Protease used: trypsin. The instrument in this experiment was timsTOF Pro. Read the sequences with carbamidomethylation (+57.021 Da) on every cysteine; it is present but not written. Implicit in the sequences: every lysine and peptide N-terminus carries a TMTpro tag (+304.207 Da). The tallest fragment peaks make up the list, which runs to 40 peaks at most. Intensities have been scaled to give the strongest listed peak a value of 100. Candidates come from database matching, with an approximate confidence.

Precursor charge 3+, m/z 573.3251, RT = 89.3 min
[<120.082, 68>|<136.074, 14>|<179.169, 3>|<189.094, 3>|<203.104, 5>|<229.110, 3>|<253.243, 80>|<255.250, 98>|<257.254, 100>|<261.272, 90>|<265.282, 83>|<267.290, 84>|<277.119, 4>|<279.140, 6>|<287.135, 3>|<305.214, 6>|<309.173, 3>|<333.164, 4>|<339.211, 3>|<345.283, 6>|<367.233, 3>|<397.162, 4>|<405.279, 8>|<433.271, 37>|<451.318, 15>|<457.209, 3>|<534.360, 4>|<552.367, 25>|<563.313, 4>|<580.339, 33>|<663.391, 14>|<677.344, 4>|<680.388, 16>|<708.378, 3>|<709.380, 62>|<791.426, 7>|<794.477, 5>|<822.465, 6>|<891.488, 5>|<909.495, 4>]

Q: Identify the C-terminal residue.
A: K (lysine).

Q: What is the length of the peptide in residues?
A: 9 residues.

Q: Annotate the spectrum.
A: 451.318 is y1 +K | 552.367 is y2 +T | 433.271 is b1 +Q | 580.339 is b2 +F | 709.380 is b3 +E | 822.465 is b4 +L | 909.495 is b5 +S | 534.360 is y2-H2O | 663.391 is y3-NH3 | 563.313 is b2-NH3 | 891.488 is b5-H2O | 405.279 is a1 | 120.082 is immonium F | 305.214 is intact tag

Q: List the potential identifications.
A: QFELSEQTK, high, 99%